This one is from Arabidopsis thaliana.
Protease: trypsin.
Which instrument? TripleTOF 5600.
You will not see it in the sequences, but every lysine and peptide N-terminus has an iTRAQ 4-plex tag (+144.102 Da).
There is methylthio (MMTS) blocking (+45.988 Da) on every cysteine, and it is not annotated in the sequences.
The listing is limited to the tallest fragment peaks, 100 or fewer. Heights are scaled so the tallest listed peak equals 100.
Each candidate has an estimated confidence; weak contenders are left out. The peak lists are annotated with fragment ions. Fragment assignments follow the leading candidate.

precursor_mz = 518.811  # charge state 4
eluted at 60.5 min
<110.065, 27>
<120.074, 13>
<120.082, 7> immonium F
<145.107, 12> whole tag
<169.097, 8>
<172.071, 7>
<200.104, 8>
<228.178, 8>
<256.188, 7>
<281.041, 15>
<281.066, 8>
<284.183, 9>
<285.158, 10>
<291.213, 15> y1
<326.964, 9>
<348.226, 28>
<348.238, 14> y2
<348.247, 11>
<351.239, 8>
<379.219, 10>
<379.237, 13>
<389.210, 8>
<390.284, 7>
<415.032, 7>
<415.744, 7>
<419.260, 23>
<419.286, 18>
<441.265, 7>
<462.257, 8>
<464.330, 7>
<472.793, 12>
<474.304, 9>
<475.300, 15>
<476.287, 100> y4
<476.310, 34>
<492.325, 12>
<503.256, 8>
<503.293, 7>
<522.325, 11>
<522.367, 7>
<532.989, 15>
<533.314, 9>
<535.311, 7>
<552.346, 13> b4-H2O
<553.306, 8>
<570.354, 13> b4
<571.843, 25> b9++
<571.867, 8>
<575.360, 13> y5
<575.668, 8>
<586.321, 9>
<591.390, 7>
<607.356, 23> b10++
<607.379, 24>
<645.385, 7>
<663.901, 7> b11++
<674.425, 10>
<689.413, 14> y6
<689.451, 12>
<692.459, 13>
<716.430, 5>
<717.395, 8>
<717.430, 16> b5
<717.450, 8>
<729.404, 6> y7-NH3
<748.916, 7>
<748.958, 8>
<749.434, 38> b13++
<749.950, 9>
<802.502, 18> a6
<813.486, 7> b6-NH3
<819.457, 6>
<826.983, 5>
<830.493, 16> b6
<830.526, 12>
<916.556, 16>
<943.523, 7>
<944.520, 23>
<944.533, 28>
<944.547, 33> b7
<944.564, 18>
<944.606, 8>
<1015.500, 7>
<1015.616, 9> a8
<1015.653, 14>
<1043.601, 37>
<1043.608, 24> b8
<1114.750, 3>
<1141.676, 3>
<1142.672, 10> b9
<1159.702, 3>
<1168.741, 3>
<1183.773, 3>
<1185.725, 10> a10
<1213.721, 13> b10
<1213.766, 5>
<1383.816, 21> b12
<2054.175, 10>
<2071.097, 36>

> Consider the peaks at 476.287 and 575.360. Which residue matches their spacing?
Here the gap is 99.073, a match for valine (V) with its residue mass of 99.068.

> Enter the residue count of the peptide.
Residues: 18.

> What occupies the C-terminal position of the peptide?
It is lysine (K).

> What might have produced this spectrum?
RPATFLNVVALGNVGAGK
How sure: 0.99

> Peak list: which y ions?
y1, y2, y4, y5 and y6.

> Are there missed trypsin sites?
Zero.

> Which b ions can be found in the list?
b4, b5, b6, b7, b8, b9, b10, b11, b12 and b13.